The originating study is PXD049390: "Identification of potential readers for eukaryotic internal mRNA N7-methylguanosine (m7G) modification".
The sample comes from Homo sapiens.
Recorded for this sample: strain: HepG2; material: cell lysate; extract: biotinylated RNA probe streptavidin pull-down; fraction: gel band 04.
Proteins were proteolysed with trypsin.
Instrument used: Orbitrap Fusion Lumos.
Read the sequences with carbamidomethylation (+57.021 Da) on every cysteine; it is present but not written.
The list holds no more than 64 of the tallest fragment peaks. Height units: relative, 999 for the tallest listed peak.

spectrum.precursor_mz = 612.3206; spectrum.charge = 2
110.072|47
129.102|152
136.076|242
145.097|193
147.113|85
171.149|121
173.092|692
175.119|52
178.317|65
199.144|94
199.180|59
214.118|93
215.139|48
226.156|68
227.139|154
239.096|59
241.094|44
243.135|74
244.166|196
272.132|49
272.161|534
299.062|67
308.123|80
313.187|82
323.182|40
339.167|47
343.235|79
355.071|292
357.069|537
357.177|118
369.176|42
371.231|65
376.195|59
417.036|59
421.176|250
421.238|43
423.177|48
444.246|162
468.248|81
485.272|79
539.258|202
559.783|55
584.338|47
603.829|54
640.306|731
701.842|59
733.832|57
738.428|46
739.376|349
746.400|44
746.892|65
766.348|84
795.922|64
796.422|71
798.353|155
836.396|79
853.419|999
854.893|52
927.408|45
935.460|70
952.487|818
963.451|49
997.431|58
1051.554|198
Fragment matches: 175.12 [y1]; 376.20 [y3]; 539.26 [y4]; 640.31 [y5]; 739.38 [y6]; 853.42 [y7]; 952.49 [y8]; 1051.55 [y9]; 173.09 [b2]; 272.16 [b3]; 371.23 [b4]; 485.27 [b5]; 584.34 [b6]; 836.40 [y7-NH3]; 935.46 [y8-NH3]; 468.25 [b5-NH3]; 145.10 [a2]; 244.17 [a3]; 343.24 [a4]; 171.15 [int(VV-CO)]; 199.14 [int(VV)]; 214.12 [int(VN)]; 313.19 [int(VVN)]; 136.08 [imm(Y)]
Candidate: TAVVNVTYSNR
ID confidence: 99%
Calculated mass: 1222.6306 Da
Matched intensity: 63%
Cleavages seen: 8 of 10
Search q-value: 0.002
Protein's organism: Homo sapiens
Cleavage: one end was not made by the enzyme